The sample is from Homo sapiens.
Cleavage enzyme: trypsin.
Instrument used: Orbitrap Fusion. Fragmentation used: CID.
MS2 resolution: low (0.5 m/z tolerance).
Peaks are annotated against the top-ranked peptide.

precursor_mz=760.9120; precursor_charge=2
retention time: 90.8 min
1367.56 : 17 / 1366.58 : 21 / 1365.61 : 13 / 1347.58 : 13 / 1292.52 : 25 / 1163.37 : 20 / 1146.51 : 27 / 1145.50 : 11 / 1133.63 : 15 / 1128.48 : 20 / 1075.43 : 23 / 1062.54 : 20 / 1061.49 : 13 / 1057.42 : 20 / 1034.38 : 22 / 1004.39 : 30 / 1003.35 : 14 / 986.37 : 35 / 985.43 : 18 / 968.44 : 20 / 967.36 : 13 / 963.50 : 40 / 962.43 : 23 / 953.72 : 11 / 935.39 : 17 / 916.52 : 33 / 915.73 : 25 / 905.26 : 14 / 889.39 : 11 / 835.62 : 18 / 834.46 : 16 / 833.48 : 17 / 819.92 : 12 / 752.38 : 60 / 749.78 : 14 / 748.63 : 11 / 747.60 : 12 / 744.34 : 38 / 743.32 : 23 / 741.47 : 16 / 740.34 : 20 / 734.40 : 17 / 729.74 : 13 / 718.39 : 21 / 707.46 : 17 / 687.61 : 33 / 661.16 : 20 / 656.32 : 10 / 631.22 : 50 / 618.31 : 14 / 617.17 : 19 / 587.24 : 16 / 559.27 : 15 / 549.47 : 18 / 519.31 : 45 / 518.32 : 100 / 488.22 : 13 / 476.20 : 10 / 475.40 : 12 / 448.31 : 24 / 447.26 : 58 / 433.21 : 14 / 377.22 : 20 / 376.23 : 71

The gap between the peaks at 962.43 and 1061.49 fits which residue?
The two peaks differ by 99.06; this matches valine (V), residue mass 99.07.

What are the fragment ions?
- 376.23: y1
- 377.22: y1+i
- 447.26: y2
- 448.31: y2+i
- 518.32: y3
- 519.31: y3+i
- 559.27: b6
- 718.39: y5
- 833.48: y6
- 962.43: y7
- 985.43: b10-H2O
- 1003.35: b10
- 1061.49: y8
- 1145.50: b12

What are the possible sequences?
SLGMAVEDTVAAK(tmt) 99%

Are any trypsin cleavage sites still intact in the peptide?
It has none.

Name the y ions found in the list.
y1, y2, y3, y5, y6, y7 and y8.